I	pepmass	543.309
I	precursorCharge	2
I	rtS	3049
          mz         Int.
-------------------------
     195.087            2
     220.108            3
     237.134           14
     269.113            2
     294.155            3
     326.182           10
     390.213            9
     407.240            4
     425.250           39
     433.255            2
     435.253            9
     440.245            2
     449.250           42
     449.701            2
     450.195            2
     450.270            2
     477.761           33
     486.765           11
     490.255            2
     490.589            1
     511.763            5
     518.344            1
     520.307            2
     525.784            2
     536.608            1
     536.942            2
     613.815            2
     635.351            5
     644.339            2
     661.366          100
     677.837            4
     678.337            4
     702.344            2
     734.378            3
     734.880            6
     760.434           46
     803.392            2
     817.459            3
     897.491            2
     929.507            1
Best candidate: RYILDVHGL (almost certain, 99%)
Chemical formula: C50H80N14O13 | Backbone bonds with an ion: 6 of 8 | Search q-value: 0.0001 | Protein match: Opsin-3 (OPN3, Q9H1Y3) | Position in protein: 178-186 | Taxon: Homo sapiens | Neutral mass: 1084.603 Da | Order not shown by the fragments: Y2-I3, L4-D5
Interpreted peaks:
- y3, 326.18
- y4, 425.25
- y8, 929.51
- b3, 433.26
- b5, 661.37
- b6, 760.43
- b7, 897.49
- b7(2+), 449.25
- b8(2+), 477.76
- y4-H2O, 407.24
- y6-H2O, 635.35
- b5-NH3, 644.34
- b7-H2O(2+), 440.25
- internal HG, 195.09
- internal VH, 237.13
- internal VHG, 294.16

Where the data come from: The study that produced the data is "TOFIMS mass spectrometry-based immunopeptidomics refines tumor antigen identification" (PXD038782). Species sampled: Homo sapiens. Sample details: extract: HLA ligand immunoaffinity purification; method: Orbitrap Fusion Lumos DDA. Peptides analyzed as is, no protease digest. The peptide ions were fragmented by CID.